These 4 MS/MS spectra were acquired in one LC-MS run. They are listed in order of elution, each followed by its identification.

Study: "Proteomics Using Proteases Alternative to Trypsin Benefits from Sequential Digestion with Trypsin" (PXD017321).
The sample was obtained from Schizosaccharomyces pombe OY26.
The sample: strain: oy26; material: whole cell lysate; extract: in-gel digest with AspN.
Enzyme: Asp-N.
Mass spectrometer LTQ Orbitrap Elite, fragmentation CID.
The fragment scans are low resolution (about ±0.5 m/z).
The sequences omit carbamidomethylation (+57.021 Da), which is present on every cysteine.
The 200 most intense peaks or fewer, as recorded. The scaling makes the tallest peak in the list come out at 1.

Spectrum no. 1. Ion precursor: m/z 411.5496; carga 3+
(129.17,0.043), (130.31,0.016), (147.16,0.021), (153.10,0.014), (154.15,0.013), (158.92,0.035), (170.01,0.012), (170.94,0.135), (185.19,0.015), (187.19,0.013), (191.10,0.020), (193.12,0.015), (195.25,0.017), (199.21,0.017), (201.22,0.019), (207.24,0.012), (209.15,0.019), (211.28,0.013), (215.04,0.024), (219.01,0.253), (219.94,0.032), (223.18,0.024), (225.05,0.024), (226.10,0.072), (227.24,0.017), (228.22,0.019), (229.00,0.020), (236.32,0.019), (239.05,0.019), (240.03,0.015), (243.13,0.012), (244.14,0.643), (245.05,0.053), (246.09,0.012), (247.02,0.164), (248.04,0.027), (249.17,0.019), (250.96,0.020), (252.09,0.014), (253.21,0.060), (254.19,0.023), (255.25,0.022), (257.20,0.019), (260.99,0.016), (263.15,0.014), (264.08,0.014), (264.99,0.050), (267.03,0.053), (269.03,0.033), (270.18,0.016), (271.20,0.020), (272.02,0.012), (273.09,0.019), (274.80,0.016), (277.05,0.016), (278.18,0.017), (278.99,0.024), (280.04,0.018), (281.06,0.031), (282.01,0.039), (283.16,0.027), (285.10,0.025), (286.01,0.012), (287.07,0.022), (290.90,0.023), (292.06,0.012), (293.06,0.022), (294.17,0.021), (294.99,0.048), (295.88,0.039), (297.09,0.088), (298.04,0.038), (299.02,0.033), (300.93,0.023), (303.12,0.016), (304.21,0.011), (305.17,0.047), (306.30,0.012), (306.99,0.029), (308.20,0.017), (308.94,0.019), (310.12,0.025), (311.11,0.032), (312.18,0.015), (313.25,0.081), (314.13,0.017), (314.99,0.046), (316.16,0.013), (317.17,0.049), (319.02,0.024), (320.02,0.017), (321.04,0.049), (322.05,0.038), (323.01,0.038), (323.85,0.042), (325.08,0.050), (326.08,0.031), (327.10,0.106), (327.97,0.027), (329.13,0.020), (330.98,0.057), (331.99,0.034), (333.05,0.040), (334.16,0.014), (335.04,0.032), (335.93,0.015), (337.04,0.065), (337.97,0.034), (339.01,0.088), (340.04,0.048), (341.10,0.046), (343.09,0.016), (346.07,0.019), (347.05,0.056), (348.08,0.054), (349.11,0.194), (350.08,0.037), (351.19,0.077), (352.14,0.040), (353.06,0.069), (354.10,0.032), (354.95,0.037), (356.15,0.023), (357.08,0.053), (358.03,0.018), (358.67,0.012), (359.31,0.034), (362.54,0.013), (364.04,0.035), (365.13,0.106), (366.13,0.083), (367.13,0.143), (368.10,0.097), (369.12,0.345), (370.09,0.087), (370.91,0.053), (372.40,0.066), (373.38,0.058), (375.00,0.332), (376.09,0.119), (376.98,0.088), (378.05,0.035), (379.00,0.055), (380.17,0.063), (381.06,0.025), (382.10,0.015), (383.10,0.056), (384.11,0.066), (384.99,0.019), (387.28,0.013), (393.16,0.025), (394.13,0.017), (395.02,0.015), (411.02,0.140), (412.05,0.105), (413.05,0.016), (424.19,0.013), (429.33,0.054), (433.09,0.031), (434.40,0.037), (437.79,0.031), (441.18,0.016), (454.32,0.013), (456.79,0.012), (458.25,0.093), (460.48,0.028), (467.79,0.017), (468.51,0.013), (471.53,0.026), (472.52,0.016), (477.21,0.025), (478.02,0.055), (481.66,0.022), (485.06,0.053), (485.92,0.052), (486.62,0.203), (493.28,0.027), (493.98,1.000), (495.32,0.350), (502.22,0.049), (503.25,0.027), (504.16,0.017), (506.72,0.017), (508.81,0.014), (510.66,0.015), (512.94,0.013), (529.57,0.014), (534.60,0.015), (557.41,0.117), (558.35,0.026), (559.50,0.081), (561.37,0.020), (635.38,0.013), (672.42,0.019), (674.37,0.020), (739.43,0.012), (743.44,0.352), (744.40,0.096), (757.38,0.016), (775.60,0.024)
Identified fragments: 147.16 [y1 +K] | 244.14 [y2 +P] | 458.25 [y4 +VD] | 493.98 [y8++] | 559.50 [y9++ +M] | 247.02 [b2 +DM] | 433.09 [b3 +W] | 495.32 [b8++] | 219.01 [a2]
Proposed peptides: {"DMWKLTVDPK": "99%"}
Precursor error: -0.1 ppm; Explained intensity: 25%; Cleavages seen: 6 of 9; Order taken from the database: K4-T6, V7-D8

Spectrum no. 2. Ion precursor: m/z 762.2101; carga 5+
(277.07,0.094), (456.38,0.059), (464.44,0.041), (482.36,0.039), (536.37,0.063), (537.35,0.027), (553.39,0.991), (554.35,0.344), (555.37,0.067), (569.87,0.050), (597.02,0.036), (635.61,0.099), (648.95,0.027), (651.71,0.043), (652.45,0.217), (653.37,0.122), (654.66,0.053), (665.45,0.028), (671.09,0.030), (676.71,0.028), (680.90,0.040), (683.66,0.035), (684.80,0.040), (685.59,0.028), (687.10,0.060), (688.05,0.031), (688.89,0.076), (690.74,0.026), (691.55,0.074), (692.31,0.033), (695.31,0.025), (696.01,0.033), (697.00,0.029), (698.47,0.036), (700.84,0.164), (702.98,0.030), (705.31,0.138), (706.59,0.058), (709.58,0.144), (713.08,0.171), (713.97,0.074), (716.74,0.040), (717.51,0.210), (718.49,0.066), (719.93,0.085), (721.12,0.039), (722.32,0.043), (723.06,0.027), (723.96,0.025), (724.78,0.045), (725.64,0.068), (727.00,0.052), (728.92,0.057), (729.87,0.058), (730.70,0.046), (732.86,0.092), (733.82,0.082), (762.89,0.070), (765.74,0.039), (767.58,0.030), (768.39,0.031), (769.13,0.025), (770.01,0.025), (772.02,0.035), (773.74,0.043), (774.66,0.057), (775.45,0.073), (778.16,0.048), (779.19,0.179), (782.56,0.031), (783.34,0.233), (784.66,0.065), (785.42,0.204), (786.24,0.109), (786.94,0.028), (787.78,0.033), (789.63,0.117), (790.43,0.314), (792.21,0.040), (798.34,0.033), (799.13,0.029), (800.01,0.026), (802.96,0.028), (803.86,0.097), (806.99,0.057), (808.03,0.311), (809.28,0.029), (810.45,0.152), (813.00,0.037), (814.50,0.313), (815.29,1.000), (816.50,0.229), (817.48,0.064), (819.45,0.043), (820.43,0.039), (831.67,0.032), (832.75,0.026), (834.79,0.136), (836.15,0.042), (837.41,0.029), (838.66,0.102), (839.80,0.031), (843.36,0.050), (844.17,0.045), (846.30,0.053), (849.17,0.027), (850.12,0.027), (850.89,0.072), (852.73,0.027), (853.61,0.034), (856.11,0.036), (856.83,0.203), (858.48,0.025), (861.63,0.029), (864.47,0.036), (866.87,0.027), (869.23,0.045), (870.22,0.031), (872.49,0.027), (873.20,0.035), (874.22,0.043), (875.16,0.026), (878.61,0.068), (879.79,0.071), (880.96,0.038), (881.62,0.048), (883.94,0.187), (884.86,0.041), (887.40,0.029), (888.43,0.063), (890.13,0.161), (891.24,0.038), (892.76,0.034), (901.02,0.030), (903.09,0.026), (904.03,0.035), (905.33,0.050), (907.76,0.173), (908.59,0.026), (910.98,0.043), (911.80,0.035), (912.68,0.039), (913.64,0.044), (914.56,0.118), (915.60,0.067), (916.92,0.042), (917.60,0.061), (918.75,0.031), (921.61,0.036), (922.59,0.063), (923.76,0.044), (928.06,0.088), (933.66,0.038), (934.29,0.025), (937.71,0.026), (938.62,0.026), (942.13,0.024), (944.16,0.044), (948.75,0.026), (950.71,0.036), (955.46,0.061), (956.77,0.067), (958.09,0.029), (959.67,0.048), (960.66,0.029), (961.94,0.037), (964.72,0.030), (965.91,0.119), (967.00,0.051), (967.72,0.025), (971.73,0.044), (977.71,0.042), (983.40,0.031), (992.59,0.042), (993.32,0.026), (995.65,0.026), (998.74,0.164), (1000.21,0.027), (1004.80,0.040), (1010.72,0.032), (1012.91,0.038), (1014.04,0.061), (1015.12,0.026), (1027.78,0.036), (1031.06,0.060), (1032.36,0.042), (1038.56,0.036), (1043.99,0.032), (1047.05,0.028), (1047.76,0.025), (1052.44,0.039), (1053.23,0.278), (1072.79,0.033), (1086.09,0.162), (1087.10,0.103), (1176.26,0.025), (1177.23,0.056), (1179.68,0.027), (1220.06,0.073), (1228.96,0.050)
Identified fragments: 553.39 [y5] | 652.45 [y6 +V] | 815.29 [y7 +Y] | 914.56 [y8 +V] | 768.39 [b6] | 635.61 [b10++] | 700.84 [b11++ +M] | 808.03 [b13++ +LT] | 907.76 [b15++ +AK] | 890.13 [b23+++] | 554.35 [y5 M+1] | 653.37 [y6 M+1] | 915.60 [y8 M+1]
Proposed peptides: {"DEICHLLTRMMLTAKPNPNDSKTLLVYVPPLRA": "99%"}
Precursor error: +2.5 ppm; Explained intensity: 26%; Cleavages seen: 10 of 32; Order taken from the database: D1-L6, L7-M10, L12-T13, A14-K15, P16-T23, P29-A33

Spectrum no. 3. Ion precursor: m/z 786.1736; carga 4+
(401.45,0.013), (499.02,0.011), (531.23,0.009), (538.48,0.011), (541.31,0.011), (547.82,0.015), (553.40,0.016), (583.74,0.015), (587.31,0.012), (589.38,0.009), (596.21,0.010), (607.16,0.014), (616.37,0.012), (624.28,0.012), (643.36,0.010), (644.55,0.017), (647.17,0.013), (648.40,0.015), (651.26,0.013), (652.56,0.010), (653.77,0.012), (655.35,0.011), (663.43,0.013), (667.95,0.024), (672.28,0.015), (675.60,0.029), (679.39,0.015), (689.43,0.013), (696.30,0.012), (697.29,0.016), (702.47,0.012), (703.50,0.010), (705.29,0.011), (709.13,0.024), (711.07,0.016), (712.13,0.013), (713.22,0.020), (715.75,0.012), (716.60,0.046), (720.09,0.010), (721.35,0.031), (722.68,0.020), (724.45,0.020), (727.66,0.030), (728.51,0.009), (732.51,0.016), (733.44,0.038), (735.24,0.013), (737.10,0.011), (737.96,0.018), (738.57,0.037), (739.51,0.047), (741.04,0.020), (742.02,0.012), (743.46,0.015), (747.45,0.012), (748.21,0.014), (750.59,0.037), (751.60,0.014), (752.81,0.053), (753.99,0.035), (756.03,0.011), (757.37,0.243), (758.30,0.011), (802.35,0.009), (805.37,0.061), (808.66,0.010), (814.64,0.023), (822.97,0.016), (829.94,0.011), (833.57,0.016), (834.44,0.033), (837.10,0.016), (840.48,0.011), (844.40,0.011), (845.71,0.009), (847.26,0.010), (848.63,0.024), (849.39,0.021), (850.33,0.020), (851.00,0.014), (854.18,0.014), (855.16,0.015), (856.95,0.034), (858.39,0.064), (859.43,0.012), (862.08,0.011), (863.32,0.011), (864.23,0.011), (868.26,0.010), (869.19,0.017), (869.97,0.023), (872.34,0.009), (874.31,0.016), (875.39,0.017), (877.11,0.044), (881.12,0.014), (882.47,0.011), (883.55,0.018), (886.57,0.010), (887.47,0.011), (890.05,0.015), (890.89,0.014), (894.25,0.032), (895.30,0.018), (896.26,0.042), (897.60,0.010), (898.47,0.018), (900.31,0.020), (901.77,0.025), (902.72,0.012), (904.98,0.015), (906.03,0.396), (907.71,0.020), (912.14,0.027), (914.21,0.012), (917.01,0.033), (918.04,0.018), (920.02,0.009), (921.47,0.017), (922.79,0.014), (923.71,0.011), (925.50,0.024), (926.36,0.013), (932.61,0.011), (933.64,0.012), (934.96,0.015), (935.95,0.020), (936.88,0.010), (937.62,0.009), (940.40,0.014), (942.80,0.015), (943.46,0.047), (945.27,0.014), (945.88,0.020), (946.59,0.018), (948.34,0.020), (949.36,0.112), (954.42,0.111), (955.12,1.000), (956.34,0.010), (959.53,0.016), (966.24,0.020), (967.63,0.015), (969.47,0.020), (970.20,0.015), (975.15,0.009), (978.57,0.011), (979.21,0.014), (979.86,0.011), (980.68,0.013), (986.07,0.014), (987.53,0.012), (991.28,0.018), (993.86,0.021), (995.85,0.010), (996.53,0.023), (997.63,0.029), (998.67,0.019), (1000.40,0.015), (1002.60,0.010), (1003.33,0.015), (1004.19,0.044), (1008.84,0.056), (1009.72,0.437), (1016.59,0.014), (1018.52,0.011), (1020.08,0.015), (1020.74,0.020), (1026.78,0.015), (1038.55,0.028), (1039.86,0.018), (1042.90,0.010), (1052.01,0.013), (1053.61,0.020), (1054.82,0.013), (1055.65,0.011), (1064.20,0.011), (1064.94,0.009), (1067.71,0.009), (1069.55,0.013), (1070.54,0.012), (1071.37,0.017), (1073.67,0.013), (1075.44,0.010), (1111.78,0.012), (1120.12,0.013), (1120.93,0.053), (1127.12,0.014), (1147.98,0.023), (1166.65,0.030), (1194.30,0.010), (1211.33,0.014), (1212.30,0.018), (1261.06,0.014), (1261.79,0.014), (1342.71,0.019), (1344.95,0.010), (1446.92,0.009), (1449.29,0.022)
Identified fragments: 1009.72 [y18++] | 996.53 [b9] | 954.42 [b27+++]
Proposed peptides: {"DLIVEAINKAGYEGKIKIGLDVASSEFYV": "90%"}
Precursor error: +0.2 ppm; Explained intensity: 10%; Cleavages seen: 3 of 28; Order taken from the database: D1-K9, A10-G11, Y12-F27, Y28-V29

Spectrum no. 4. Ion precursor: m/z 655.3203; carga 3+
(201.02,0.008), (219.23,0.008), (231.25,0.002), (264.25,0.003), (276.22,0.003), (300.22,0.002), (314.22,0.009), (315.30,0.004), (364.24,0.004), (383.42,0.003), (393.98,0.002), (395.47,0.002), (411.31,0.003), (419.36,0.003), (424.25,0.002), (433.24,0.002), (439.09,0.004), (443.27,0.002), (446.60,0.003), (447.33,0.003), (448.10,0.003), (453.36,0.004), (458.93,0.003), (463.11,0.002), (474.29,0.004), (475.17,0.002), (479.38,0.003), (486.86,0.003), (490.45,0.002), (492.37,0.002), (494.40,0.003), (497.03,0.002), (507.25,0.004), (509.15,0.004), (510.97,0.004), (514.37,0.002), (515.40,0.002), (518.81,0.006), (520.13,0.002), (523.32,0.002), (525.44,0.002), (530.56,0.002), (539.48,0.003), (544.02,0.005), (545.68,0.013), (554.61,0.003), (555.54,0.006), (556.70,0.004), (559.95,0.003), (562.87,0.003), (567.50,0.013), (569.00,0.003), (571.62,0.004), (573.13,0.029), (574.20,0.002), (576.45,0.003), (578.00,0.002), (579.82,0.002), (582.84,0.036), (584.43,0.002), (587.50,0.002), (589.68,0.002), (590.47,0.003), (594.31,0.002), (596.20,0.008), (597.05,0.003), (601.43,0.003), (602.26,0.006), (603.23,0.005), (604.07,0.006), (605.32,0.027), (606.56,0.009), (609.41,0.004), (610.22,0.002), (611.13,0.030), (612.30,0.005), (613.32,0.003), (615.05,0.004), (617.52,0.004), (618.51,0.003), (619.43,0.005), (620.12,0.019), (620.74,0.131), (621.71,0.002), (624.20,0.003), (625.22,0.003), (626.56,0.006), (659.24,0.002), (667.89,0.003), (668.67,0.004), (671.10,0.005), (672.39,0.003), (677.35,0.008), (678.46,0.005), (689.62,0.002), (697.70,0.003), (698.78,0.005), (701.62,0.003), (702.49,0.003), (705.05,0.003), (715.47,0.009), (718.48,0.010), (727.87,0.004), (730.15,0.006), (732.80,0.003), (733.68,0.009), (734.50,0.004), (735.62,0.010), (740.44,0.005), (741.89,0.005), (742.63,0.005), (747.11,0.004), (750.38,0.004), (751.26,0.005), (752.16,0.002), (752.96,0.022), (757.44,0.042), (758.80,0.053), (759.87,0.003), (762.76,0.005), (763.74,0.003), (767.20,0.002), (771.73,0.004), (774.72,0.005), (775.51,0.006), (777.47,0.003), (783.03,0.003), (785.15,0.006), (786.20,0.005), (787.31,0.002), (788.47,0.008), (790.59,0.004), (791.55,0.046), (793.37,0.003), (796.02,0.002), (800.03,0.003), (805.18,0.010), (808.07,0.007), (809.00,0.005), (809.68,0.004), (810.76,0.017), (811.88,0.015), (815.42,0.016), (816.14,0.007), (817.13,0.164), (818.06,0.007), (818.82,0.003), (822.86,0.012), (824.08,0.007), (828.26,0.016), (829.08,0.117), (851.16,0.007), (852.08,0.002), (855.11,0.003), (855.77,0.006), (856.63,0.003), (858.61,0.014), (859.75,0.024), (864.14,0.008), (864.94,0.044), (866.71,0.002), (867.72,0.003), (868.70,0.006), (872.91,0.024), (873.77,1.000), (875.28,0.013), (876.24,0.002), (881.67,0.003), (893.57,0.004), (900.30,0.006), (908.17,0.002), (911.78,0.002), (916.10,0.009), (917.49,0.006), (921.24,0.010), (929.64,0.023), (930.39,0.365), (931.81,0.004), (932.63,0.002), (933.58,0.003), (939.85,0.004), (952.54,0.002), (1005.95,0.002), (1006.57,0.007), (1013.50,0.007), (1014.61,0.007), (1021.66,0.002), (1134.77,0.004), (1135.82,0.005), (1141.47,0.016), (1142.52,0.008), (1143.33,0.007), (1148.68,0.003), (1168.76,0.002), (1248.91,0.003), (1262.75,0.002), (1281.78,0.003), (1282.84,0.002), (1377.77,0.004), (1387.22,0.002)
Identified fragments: 817.13 [b13++] | 873.77 [b14++ +I] | 582.84 [b14+++] | 930.39 [b15++ +L] | 620.74 [b15+++] | 611.13 [y15-H2O+++]
Proposed peptides: {"DDSFFKCIQKAYEILS": "85%", "none of these": "15%"}
Precursor error: -0.3 ppm; Explained intensity: 57%; Cleavages seen: 3 of 15; Order taken from the database: D1-E13